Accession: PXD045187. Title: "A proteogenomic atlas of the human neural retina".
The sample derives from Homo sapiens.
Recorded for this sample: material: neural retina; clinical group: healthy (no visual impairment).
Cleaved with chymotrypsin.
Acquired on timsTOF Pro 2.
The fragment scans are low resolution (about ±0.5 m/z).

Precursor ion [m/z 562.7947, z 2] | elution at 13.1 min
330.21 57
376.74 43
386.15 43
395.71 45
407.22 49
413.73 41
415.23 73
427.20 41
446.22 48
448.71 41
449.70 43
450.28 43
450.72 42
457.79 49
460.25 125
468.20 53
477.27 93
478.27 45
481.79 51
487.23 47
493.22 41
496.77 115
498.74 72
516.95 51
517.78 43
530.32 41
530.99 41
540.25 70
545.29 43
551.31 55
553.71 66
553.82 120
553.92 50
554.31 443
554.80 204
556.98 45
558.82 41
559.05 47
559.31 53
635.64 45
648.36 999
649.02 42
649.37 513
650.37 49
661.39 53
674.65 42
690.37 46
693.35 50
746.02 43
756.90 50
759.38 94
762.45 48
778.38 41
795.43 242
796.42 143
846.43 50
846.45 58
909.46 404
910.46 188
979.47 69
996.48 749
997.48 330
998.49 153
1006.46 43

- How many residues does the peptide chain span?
  Peptide length = 10 residues.

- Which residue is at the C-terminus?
  Tyrosine (Y)

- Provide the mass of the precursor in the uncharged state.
  Using (m/z − 1.00728) × 2, the mass is 1123.575 Da.

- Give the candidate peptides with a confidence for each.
  1) KSNFPARAAY (0.99)

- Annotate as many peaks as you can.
  330.21: b3; 460.25: b4-NH3; 477.27: b4; 551.31: y5; 553.82: p-H2O²⁺; 648.36: y6; 778.38: y7-NH3; 795.43: y7; 796.42: y7 M+1; 909.46: y8; 910.46: y8 M+1; 979.47: y9-NH3; 996.48: y9; 997.48: y9 M+1

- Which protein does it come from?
  2-iminobutanoate/2-iminopropanoate deaminase (RIDA, P52758), residues 101 to 110.

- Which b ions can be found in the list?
  b3 and b4.

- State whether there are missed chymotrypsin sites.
  Zero missed sites.

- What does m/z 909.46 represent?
  The signal at m/z 909.46 corresponds to y8, namely the last 8 residues (NFPARAAY), charge 1+.